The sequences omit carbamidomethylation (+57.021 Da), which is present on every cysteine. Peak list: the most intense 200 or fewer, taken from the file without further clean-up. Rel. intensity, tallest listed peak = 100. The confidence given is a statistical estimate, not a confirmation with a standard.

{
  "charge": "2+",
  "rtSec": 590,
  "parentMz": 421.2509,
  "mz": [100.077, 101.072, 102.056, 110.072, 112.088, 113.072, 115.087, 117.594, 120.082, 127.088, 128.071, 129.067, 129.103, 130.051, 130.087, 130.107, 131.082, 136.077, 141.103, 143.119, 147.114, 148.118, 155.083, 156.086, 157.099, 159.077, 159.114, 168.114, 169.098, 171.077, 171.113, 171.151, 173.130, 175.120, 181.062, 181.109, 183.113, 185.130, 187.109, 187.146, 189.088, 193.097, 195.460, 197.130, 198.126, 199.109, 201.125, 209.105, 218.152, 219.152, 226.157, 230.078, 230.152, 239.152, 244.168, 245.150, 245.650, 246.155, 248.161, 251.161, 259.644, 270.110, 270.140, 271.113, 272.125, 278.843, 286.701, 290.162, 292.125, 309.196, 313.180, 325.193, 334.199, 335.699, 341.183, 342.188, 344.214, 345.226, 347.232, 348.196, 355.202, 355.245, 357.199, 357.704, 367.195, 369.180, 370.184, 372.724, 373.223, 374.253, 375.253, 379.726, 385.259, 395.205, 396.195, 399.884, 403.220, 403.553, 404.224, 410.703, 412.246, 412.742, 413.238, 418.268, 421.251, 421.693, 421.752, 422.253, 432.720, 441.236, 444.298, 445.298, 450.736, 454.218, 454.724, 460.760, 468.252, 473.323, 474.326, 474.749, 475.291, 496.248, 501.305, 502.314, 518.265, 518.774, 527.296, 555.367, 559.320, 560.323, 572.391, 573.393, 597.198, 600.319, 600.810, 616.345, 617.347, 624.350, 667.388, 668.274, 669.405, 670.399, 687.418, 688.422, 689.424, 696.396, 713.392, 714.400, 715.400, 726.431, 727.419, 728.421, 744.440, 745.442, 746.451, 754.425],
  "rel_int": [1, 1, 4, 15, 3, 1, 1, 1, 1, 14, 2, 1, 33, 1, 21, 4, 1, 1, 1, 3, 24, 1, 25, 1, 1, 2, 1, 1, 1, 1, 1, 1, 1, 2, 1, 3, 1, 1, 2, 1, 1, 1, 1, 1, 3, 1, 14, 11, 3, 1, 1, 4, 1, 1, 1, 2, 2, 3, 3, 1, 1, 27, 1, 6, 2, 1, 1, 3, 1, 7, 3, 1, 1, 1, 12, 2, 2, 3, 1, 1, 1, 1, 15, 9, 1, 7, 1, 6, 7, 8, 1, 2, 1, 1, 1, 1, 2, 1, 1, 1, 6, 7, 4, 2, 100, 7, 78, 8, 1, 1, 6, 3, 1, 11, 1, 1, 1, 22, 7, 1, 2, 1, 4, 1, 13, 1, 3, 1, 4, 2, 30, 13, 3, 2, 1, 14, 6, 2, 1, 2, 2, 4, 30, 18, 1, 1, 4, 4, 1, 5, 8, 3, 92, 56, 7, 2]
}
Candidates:
  PGDVVRAK [almost certain]
Modifications: none | Mass error: +6.5 ppm | Explained intensity: 73% | Protein match: Cytosol aminopeptidase (LAP3, P28838) | Protein positions: 346-353 | Measured neutral mass: 840.487 Da | Order not fixed by the main ion series: none
Marked peaks: y1 +K = 147.114 | y2 +A = 218.152 | y3 +R = 374.253 | y4 +V = 473.323 | y5 +V = 572.391 | y5++ = 286.701 | y6 +D = 687.418 | y6++ = 344.214 | y7 +G = 744.440 | y7++ = 372.724 | b2 +PG = 155.083 | b3 +D = 270.110 | b4 +V = 369.180 | b5 +V = 468.252 | b6 +R = 624.350 | b7++ +A = 348.196 | y1-H2O = 129.103 | y1-NH3 = 130.087 | y2-NH3 = 201.125 | y5-NH3 = 555.367 | y6-H2O = 669.405 | y6-NH3 = 670.399 | y6-NH3++ = 335.699 | y7-H2O = 726.431 | y7-NH3 = 727.419 | a2 = 127.088 | a4 = 341.183 | parent-H2O++ = 412.246 | parent-NH3++ = 412.742 | parent++ = 421.251 | internal GDV = 272.125 | internal VVR = 355.245 | Imm-R-NH3 = 112.088 | y1-H2O isotope = 130.107 | y1 isotope = 148.118 | b2 isotope = 156.086 | b3 isotope = 271.113 | a4 isotope = 342.188 | b4 isotope = 370.184 | y3 isotope = 375.253 | parent++ isotope = 421.752 | parent++ 2nd isotope = 422.253 | y4 isotope = 474.326 | y5 isotope = 573.393 | y6 isotope = 688.422 | y6 2nd isotope = 689.424 | y7-NH3 isotope = 728.421 | y7 isotope = 745.442 | y7 2nd isotope = 746.451

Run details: Sample species: Homo sapiens. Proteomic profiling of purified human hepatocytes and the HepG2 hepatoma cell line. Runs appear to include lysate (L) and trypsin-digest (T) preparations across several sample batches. Experimental condition: method: Q Exactive, LC-MS/MS. The proteins had been digested by trypsin. The spectra were recorded with HCD fragmentation.